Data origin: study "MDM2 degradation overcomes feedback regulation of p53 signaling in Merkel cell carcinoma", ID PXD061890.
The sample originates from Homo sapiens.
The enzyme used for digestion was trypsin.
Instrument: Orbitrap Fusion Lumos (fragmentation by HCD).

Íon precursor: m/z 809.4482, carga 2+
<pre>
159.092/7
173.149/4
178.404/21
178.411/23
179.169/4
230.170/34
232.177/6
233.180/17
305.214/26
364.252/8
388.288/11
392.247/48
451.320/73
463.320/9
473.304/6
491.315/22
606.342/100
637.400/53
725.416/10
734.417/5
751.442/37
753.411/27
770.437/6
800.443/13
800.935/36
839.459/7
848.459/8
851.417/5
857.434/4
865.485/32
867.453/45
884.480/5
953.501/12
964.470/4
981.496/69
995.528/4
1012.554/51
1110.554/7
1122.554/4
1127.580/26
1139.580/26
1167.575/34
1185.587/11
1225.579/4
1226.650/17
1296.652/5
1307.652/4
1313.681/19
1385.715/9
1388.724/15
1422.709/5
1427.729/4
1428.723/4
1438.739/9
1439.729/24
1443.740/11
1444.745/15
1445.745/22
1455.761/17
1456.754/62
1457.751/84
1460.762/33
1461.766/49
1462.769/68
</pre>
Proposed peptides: {"(+304.21)-SVDFNNWK(+304.21)": "99%"}
PTMs: a TMTpro tag on the N-terminus and a TMTpro tag on K8; Calculated monoisotopic mass: 1616.8808 Da; Precursor mass error: +0.7 ppm; Organism: Homo sapiens; Measured neutral mass: 1616.882 Da; Termini: one end was not made by the enzyme; Residues whose order the peaks leave open: none
Assignments:
| m/z | ion |
|---|---|
| 451.320 | y1 |
| 637.400 | y2 |
| 751.442 | y3 |
| 865.485 | y4 |
| 1012.554 | y5 |
| 1127.580 | y6 |
| 1226.650 | y7 |
| 392.247 | b1 |
| 491.315 | b2 |
| 606.342 | b3 |
| 753.411 | b4 |
| 867.453 | b5 |
| 981.496 | b6 |
| 1167.575 | b7 |
| 734.417 | y3-NH3 |
| 848.459 | y4-NH3 |
| 995.528 | y5-NH3 |
| 1110.554 | y6-NH3 |
| 473.304 | b2-H2O |
| 964.470 | b6-NH3 |
| 364.252 | a1 |
| 463.320 | a2 |
| 725.416 | a4 |
| 839.459 | a5 |
| 953.501 | a6 |
| 1139.580 | a7 |
| 800.443 | precursor-H2O(2+) |
| 800.935 | precursor-NH3(2+) |
| 159.092 | imm. W |
| 305.214 | cleaved tag |